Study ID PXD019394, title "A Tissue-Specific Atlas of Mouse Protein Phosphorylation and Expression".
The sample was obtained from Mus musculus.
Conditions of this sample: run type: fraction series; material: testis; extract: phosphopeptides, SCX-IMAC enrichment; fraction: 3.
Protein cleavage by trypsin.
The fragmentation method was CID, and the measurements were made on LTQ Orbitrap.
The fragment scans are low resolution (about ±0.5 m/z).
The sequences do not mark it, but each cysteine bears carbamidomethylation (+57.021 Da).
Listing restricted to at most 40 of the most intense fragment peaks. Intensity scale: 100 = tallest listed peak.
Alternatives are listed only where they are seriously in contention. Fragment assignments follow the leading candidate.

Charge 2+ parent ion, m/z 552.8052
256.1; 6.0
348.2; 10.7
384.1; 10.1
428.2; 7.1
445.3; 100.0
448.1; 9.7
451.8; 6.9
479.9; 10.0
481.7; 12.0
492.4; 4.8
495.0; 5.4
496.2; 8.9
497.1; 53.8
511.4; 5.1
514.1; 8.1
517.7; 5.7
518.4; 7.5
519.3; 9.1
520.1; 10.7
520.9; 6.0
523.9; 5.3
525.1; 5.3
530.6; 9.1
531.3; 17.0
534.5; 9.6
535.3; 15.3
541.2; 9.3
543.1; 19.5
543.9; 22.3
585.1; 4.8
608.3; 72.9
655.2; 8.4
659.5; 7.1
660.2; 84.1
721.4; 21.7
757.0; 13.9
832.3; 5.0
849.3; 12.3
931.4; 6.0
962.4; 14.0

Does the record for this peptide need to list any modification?
Yes, the peptide has carbamylation on the N-terminus.

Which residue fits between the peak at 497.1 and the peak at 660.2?
The gap equals 163.1 and corresponds to tyrosine (Y), which has a residue mass of 163.1.

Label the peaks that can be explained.
256.1 b2
348.2 y3
384.1 b3
428.2 y4-NH3
445.3 y4
481.7 y8++
497.1 b4
543.9 precursor-H2O++
608.3 y5
660.2 b5
721.4 y6
832.3 y7-NH3
849.3 y7
962.4 y8

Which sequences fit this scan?
[+43.0058]-VLQLYPSNK (0.90)